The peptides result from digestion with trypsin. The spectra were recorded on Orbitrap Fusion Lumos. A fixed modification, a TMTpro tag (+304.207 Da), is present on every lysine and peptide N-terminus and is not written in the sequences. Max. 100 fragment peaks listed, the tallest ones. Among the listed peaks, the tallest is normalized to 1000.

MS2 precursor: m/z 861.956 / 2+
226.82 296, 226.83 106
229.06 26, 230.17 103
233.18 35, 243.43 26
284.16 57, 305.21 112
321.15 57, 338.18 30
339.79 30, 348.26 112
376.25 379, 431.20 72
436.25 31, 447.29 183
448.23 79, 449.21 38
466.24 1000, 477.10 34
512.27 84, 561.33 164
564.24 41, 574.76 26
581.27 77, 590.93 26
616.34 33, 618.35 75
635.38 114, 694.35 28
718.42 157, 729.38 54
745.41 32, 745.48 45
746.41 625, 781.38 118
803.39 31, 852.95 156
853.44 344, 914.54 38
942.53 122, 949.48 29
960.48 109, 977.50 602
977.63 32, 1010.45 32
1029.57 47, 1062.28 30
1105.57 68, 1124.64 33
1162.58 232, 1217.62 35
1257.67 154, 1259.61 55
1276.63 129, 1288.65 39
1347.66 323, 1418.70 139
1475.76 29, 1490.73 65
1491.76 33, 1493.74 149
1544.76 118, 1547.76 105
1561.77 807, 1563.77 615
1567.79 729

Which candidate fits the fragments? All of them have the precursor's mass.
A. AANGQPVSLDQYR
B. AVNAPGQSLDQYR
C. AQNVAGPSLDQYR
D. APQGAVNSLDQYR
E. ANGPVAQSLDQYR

Option A.

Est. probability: 99%
Peak labels: 284.16 internal PVS; 305.21 tag ion; 321.15 y2-NH3; 338.18 y2; 348.26 a1; 376.25 b1; 447.29 b2; 448.23 y3-H2O; 449.21 y3-NH3; 466.24 y3; 512.27 internal PVSLD; 561.33 b3; 564.24 y4-NH3; 581.27 y4; 618.35 b4; 694.35 y5; 718.42 a5; 729.38 b5-NH3; 746.41 b5; 781.38 y6; 852.95 prec-H2O²⁺; 853.44 prec-NH3²⁺; 914.54 a7; 942.53 b7; 960.48 y8-NH3; 977.50 y8; 1029.57 b8; 1105.57 y9; 1124.64 b9-H2O; 1162.58 y10; 1257.67 b10; 1259.61 y11-NH3; 1276.63 y11; 1347.66 y12